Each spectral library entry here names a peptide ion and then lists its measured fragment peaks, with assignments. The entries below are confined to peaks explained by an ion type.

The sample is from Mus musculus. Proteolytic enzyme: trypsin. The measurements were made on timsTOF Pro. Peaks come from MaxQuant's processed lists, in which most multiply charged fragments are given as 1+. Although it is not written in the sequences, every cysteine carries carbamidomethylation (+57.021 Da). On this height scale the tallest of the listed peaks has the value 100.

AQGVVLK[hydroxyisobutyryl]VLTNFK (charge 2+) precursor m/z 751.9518
1502.89,100.0% [p]
1303.82,4.4% [y_11]
1147.71,47.3% [y_9]
1048.64,35.7% [y_8]
935.55,26.9% [y_7]
881.56,5.2% [b_8]
782.48,22.0% [b_7]
721.43,37.3% [y_6]
509.27,14.3% [y_4]
455.25,4.9% [b_5]
Conf.: high

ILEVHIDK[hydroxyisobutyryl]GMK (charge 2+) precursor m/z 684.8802
1368.75,100.0% [p]
1255.67,6.5% [y_10]
1142.59,1.9% [y_9]
1124.58,3.2% [y_9-H2O]
1034.60,1.0% [b_8]
1013.56,1.0% [y_8]
914.47,10.0% [y_7]
820.46,1.9% [b_7]
777.41,6.1% [y_6]
664.33,2.8% [y_5]
592.35,1.8% [b_5]
Conf.: high

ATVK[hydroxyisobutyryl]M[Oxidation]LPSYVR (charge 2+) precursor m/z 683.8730
1295.70,16.5% [y_10]
1194.65,80.4% [y_9]
1095.59,22.2% [y_8]
881.45,73.9% [y_7]
746.41,57.8% [b_6]
734.42,79.1% [y_6]
728.40,36.0% [b_6-H2O]
651.87,20.6% [p-CH4SO++]
633.33,24.4% [b_5]
621.33,100.0% [y_5]
Conf.: high